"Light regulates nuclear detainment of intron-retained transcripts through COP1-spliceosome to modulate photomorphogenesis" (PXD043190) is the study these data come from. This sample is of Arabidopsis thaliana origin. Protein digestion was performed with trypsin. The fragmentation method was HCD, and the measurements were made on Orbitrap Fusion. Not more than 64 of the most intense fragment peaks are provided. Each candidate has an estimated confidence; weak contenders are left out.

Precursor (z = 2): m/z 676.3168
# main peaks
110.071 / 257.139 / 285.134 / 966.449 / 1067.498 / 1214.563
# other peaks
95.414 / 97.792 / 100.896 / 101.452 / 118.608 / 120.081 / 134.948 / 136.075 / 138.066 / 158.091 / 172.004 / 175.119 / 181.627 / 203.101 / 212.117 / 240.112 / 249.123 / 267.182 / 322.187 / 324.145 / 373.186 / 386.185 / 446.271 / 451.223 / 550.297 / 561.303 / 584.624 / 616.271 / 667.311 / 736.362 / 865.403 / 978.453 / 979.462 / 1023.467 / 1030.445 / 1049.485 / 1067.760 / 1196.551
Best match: HFTTEGEVEFR
Posterior probability: 99%
Modifications: none
Formula: C60H86N16O20
Cleavages seen: 8 of 10
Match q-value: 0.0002
Termini: one end was not made by the enzyme
Order taken from the database: G6-E7, V8-E9
Identified fragments: 175.12 y1, 322.19 y2, 550.30 y4, 736.36 y6, 865.40 y7, 966.45 y8, 1067.50 y9, 1214.56 y10, 285.13 b2, 386.19 b3, 616.27 b5, 1030.45 b9, 158.09 y1-NH3, 1049.49 y9-H2O, 1196.55 y10-H2O, 257.14 a2, 667.31 parent-H2O²⁺, 203.10 internal TT, 249.12 internal FT, 110.07 imm. H, 120.08 imm. F